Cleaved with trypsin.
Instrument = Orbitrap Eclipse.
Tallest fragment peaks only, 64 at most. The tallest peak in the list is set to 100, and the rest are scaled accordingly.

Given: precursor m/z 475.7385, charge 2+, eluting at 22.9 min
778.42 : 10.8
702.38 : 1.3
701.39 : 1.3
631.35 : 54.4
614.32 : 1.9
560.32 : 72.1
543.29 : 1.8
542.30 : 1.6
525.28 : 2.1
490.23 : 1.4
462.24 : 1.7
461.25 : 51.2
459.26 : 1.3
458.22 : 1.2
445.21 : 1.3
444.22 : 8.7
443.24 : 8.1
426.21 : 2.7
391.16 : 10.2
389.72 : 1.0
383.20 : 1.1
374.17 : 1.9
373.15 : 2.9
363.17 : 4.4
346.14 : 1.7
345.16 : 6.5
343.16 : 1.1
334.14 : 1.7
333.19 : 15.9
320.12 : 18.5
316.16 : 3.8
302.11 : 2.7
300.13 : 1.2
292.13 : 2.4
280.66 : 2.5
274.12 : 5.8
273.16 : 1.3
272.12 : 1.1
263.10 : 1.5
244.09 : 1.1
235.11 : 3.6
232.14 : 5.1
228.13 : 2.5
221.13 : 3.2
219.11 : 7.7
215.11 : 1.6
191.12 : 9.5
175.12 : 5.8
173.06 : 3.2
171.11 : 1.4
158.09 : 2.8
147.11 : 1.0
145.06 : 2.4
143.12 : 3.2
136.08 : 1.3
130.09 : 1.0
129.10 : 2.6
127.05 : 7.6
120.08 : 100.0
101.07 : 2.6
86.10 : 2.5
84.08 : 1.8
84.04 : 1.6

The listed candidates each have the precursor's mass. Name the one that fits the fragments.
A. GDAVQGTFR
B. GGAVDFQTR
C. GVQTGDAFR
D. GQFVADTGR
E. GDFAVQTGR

Answer: E
Matched ions (b and y): 6 for A, 2 for B, 1 for C, 4 for D and 13 for E.

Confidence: 99%
Interpreted peaks:
84.04: Q-NH3 immonium
101.07: Q immonium
120.08: F immonium
143.12: internal-AV-CO
145.06: a2+
158.09: y1-NH3+
171.11: internal-AV
173.06: b2+
175.12: y1+
191.12: internal-FA-CO
215.11: y2-NH3+
219.11: internal-FA
228.13: internal-VQ
232.14: y2+
235.11: internal-DF-CO
263.10: internal-DF
280.66: y5++
292.13: a3+
302.11: b3-H2O+
316.16: y3-NH3+
320.12: b3+
333.19: y3+
334.14: internal-DFA
363.17: a4+
373.15: b4-H2O+
389.72: y7++
391.16: b4+
443.24: y4-H2O+
444.22: y4-NH3+
461.25: y4+
462.24: a5+
490.23: b5+
542.30: y5-H2O+
543.29: y5-NH3+
560.32: y5+
614.32: y6-NH3+
631.35: y6+
778.42: y7+